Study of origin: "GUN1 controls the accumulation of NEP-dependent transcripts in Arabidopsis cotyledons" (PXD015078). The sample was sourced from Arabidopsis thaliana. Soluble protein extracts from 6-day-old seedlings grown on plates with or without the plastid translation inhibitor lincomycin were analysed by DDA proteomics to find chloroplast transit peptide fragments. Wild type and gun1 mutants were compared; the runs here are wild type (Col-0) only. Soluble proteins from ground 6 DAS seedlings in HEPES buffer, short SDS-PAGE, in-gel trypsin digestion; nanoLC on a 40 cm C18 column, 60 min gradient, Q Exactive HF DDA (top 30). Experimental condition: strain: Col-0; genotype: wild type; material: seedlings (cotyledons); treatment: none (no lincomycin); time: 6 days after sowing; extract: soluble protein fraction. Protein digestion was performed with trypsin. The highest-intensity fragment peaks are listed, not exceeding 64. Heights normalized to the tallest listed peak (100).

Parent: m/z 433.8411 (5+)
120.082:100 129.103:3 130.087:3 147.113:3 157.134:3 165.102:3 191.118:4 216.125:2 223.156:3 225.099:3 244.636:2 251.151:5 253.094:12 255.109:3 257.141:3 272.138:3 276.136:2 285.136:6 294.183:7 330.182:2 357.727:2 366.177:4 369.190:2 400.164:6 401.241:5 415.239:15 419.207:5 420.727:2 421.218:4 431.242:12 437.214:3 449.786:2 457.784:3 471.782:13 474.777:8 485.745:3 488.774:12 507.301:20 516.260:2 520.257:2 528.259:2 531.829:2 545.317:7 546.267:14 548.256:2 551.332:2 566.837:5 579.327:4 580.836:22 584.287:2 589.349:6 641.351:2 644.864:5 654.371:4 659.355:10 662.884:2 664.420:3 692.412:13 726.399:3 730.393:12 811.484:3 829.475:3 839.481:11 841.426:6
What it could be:
* FDRPPLLHLAFQALDHFK, near certain, 99%
Mods: none; Elemental formula: C104H153N27O24; Calculated mass: 2164.1582 Da; Precursor mass error: +5.0 ppm; Share of listed intensity explained: 69%; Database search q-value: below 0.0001; Measured neutral mass: 2164.169 Da
Labelled peaks:
  147.113 y1
  294.183 y2
  431.242 y3
  216.125 y3 2+
  546.267 y4
  659.355 y5
  330.182 y5 2+
  730.393 y6
  419.207 b3
  516.260 b4
  726.399 b6
  839.481 b7
  488.774 b8 2+
  545.317 b9 2+
  580.836 b10 2+
  654.371 b11 2+
  129.103 y1-H2O
  130.087 y1-NH3
  528.259 y4-H2O
  641.351 y5-H2O
  841.426 y7-NH3
  420.727 y7-H2O 2+
  421.218 y7-NH3 2+
  811.484 a7
  223.156 LH-CO internal
  225.099 DH-CO internal
  251.151 LH internal
  253.094 DH internal
  257.141 HF-CO internal
  272.138 DR internal
  276.136 FQ internal
  285.136 HF internal
  366.177 LDH internal
  369.190 DRP internal
  400.164 DHF internal
  437.214 ALDH internal
  120.082 immonium F